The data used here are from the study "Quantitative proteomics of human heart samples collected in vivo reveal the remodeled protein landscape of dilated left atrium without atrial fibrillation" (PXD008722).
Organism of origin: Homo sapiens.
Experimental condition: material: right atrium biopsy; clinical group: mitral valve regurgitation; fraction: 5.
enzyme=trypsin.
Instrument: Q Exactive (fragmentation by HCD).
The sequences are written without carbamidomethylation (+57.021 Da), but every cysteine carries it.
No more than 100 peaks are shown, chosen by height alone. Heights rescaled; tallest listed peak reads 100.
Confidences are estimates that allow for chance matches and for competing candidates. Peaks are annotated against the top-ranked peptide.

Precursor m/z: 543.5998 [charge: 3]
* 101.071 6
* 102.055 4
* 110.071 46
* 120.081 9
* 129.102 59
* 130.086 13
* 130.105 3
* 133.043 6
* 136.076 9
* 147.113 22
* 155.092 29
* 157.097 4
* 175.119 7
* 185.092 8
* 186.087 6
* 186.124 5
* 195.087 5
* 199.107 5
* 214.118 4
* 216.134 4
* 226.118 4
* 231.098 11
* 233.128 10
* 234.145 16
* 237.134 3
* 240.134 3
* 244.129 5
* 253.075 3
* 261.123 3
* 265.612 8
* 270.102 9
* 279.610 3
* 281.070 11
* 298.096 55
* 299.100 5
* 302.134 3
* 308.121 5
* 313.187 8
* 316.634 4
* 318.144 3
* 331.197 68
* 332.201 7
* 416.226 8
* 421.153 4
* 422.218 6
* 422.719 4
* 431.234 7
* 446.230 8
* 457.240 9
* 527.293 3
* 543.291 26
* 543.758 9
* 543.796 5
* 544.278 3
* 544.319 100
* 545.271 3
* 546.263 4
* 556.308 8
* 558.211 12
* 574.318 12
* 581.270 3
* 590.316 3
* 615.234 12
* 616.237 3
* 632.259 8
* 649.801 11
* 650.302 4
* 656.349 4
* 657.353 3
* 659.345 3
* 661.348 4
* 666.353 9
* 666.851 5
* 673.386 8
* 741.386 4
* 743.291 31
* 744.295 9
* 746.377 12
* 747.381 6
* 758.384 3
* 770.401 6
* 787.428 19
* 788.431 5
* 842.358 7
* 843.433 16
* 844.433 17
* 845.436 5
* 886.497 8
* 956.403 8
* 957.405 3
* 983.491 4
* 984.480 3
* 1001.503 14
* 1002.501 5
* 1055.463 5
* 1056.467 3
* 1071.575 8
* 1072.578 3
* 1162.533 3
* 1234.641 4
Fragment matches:
- Q immonium, 101.07
- H immonium, 110.07
- y1-H2O, 129.10
- y1-NH3, 130.09
- y1-H2O 13C, 130.11
- C(cam) immonium, 133.04
- Y immonium, 136.08
- y1, 147.11
- y3-H2O++, 157.10
- int PS, 185.09
- int GQ, 186.09
- int VN-CO, 186.12
- int VN, 214.12
- y2-H2O, 216.13
- int PY-CO, 233.13
- y2, 234.15
- int KD, 244.13
- int PY, 261.12
- a2, 270.10
- b4++, 279.61
- b2, 298.10
- b2 13C, 299.10
- b5++, 308.12
- y3-H2O, 313.19
- int PYG, 318.14
- y3, 331.20
- y3 13C, 332.20
- int CPY, 421.15
- int NVKD, 457.24
- y10-H2O++, 527.29
- int PYGQV, 545.27
- y5-H2O, 556.31
- b4, 558.21
- y5, 574.32
- b5, 615.23
- b5 13C, 616.24
- b11++, 649.80
- b11++ 13C, 650.30
- y12++, 666.35
- y12++ 13C, 666.85
- y6, 673.39
- b6, 743.29
- b6 13C, 744.30
- y7-NH3, 770.40
- y7, 787.43
- y7 13C, 788.43
- b7, 842.36
- y8, 886.50
- b8, 956.40
- b8 13C, 957.41
- b9, 1055.46
- b9 13C, 1056.47
- y10, 1071.58
- y10 13C, 1072.58
- y11, 1234.64
Plausible peptides:
- HCPYGQVNVKDPSK: 99%
Modifications: only the fixed ones
Formula: C70H109N21O22S
Theoretical neutral mass: 1627.7777 Da
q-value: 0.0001
From protein: Uncharacterized protein C1orf53 (C1orf53, Q5VUE5)
Organism: Homo sapiens
Order not fixed by the main ion series: H1-C2, K10-D11